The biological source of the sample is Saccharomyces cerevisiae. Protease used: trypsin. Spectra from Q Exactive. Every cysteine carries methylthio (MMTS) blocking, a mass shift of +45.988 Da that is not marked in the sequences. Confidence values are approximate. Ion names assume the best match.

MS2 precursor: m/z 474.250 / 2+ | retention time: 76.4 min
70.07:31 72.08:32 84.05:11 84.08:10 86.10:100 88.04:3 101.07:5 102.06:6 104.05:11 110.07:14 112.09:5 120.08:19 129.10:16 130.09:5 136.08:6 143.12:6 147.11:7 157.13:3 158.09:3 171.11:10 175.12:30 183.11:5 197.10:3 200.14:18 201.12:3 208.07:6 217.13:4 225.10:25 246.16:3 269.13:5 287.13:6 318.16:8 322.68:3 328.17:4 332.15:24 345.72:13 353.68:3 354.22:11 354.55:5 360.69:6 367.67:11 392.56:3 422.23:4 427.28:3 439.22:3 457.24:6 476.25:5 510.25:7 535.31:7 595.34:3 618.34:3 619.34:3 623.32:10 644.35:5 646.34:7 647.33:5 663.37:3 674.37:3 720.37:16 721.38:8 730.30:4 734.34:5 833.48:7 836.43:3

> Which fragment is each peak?
mz,ion
175.12,y1
476.25,y4
623.32,y5
720.37,y6
360.69,y6++
158.09,y1-NH3
200.14,a2
70.07,P immonium
84.05,E-H2O immonium
86.10,L/I immonium
102.06,E immonium
112.09,R-NH3 immonium
120.08,F immonium

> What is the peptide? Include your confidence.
{"NLPFEATR": "probable"}

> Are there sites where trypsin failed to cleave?
The peptide contains none.

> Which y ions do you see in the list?
y1, y4, y5 and y6.